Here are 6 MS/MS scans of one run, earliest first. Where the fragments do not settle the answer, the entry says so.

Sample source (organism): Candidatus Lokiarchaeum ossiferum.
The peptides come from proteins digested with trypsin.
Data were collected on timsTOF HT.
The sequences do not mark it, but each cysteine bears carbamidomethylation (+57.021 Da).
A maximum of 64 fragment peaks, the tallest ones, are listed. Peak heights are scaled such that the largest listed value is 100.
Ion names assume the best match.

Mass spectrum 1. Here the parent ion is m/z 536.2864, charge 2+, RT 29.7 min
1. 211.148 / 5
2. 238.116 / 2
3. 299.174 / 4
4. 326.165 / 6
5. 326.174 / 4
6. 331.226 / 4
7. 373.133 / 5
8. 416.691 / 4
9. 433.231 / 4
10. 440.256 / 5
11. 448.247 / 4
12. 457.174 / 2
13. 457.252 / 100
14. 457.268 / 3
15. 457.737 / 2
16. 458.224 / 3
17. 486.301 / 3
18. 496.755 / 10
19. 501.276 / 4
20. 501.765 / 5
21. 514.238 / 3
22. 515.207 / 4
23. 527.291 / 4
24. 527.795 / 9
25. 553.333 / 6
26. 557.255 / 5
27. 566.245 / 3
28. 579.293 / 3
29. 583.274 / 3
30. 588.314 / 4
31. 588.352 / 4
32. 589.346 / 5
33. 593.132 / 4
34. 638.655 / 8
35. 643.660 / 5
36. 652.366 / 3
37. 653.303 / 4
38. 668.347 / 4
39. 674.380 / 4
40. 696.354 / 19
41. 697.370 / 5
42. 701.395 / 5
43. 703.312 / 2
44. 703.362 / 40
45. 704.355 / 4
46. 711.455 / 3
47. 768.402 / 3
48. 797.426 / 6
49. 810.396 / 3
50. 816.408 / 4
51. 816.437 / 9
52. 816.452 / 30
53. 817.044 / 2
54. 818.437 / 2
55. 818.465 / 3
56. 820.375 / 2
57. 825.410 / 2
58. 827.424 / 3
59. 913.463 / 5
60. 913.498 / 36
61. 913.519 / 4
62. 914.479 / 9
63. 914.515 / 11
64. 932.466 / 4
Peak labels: 703.36 = y6, 816.45 = y7 +L, 913.50 = y8 +P, 457.25 = y8++, 448.25 = y8-H2O++, 238.12 = b3-H2O, 527.29 = precursor-H2O++, 373.13 = DQE internal, 583.27 = PLDQE internal, 696.35 = PLDQEI internal
Call: ASPLDQEIAK
Assignment confidence: 85%
Precursor mass error: -2.4 ppm

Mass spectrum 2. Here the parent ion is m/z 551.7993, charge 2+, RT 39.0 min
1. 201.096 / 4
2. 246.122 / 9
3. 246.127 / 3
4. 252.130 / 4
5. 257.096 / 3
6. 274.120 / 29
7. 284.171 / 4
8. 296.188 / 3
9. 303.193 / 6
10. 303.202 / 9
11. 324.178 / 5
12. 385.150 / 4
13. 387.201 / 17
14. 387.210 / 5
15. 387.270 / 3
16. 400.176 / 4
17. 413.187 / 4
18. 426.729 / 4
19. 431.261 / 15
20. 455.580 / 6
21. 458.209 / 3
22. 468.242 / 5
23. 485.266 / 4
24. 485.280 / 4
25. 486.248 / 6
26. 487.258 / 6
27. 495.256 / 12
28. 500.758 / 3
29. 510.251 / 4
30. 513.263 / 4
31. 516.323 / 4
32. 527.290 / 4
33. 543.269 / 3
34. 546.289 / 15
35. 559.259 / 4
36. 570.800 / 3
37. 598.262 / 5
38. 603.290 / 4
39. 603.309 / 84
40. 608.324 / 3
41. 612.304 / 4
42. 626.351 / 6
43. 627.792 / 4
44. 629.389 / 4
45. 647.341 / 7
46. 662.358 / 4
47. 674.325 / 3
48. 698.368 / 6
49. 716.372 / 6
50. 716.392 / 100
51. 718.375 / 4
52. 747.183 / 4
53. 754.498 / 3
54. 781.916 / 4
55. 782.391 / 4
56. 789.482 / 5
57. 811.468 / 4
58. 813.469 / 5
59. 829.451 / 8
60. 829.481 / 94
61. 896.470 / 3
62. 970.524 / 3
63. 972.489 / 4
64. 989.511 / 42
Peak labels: 303.20 = y3 +VGK, 431.26 = y5 +GA, 546.29 = y6 +D, 603.31 = y7 +G, 716.39 = y8 +L, 829.48 = y9 +L, 989.51 = y10 +C, 495.26 = y10++, 274.12 = b2 +IC, 387.21 = b3 +L, 811.47 = y9-H2O, 972.49 = y10-NH3, 486.25 = y10-H2O++, 782.39 = b8-H2O, 246.13 = a2
Call: ICLLGDGAVGK
Assignment confidence: 99%
Precursor mass error: -1.1 ppm

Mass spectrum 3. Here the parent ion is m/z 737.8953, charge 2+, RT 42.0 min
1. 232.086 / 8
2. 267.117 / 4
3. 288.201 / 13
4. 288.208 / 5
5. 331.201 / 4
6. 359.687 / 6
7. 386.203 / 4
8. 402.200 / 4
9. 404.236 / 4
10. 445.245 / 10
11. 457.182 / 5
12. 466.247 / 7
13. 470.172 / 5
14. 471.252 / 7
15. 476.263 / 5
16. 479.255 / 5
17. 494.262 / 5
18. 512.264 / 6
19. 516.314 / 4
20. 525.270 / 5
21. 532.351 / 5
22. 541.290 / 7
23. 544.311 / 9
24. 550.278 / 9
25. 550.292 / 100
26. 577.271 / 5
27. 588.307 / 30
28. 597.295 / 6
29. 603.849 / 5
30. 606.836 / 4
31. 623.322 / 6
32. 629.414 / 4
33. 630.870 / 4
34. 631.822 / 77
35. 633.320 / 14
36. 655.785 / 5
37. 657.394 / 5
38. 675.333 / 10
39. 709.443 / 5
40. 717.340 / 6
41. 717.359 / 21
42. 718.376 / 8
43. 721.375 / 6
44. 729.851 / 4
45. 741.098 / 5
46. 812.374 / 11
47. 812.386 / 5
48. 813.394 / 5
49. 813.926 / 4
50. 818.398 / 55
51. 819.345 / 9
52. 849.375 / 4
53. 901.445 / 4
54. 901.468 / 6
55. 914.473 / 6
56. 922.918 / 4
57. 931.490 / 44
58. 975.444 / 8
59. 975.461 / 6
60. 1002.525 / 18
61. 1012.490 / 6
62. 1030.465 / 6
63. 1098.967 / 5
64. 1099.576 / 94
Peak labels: 288.20 = y2 +IR, 588.31 = y5 +GQD, 717.36 = y6 +E, 818.40 = y7 +T, 931.49 = y8 +I, 466.25 = y8++, 1002.53 = y9 +A, 1099.58 = y10 +P, 550.29 = y10++, 631.82 = y11++ +Y, 544.31 = b5, 657.39 = b6 +I, 386.20 = y3-NH3, 914.47 = y8-NH3, 541.29 = y10-H2O++, 623.32 = y11-NH3++, 445.25 = LYPA internal
Call: VLYPAITEGQDIR
Assignment confidence: 99%
Precursor mass error: -4.5 ppm

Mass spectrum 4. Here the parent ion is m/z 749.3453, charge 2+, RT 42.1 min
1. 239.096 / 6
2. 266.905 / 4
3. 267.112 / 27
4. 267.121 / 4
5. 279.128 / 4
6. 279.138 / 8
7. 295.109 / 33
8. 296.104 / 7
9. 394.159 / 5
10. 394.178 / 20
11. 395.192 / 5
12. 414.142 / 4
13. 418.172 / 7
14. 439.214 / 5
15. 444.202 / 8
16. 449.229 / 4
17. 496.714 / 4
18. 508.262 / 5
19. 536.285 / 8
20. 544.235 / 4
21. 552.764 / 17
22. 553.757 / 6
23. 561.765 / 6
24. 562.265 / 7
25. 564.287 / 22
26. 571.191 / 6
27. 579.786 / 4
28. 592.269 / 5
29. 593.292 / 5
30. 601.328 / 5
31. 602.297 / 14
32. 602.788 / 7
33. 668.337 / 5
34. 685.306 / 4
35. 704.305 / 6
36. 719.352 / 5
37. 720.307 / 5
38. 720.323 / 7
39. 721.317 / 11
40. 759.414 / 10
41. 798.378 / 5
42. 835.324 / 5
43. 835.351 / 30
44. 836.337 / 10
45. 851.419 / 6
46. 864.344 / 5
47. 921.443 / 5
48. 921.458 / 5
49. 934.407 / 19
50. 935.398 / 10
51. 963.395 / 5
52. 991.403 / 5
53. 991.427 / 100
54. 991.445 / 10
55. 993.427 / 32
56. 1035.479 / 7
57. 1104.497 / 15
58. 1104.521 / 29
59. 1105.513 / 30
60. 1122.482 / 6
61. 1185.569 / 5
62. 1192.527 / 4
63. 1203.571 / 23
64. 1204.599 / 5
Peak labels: 444.20 = y3 +HCK, 720.31 = y5 +EF, 835.35 = y6 +D, 418.17 = y6++, 934.41 = y7 +V, 991.43 = y8 +G, 1104.52 = y9 +I, 552.76 = y9++, 1203.57 = y10 +V, 602.30 = y10++, 295.11 = b2 +MY, 394.18 = b3 +V, 564.29 = b5 +IG, 1185.57 = y10-H2O, 593.29 = y10-H2O++, 267.11 = a2
Call: MYVIGVDEFHCK
Assignment confidence: 99%
Precursor mass error: -2.1 ppm

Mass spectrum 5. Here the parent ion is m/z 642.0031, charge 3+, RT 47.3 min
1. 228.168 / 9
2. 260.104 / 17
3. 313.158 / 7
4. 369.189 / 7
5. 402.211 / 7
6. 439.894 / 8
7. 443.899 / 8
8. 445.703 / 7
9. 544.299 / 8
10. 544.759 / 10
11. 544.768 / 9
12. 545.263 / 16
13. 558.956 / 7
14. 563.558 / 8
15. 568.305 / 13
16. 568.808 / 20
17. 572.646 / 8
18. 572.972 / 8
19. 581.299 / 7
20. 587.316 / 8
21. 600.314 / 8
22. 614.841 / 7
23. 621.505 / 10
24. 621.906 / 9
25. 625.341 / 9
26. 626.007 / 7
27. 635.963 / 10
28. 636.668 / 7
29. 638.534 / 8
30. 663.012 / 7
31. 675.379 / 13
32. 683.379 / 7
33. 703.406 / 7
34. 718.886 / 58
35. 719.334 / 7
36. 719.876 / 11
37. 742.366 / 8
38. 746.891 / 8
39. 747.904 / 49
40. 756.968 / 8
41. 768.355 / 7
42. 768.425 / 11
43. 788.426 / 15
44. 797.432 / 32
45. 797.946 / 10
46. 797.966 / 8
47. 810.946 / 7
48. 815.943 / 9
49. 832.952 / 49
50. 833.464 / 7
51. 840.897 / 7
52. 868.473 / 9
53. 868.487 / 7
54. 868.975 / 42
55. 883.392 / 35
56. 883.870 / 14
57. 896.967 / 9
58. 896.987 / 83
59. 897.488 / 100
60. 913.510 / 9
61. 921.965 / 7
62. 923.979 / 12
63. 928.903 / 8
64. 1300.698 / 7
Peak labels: 703.41 = y7, 683.38 = y12++, 747.90 = y13++ +E, 797.43 = y14++ +V, 832.95 = y15++ +A, 868.47 = y16++ +A, 896.99 = y17++ +G, 260.10 = b3 +MGA, 788.43 = y14-H2O++, 897.49 = y17++ M+1
Call: MGAAVETYRIEPIAFGAK
Assignment confidence: 90%
Precursor mass error: -2.6 ppm

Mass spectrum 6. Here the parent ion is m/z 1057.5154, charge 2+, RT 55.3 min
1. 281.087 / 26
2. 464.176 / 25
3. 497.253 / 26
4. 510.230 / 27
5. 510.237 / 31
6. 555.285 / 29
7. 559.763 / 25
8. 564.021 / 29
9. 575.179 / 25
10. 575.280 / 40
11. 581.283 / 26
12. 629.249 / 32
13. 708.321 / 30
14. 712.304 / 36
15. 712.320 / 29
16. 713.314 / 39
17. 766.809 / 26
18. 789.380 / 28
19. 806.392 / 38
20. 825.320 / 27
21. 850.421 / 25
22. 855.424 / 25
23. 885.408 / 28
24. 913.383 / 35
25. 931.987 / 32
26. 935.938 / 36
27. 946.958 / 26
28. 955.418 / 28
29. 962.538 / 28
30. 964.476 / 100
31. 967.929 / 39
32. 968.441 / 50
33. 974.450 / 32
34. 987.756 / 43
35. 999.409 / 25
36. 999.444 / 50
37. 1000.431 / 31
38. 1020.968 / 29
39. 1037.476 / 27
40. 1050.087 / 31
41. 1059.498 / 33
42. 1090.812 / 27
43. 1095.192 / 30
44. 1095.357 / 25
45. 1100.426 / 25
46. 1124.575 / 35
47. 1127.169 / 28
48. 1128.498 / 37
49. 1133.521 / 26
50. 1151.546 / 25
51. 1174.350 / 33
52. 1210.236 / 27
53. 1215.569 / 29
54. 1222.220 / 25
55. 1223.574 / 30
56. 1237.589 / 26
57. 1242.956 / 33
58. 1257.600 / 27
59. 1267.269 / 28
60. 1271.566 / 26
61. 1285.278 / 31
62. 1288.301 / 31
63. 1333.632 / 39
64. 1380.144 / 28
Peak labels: 962.54 = y8, 708.32 = b6
Call: QITDSYTDEVFPEIDTLK
Assignment confidence: 60%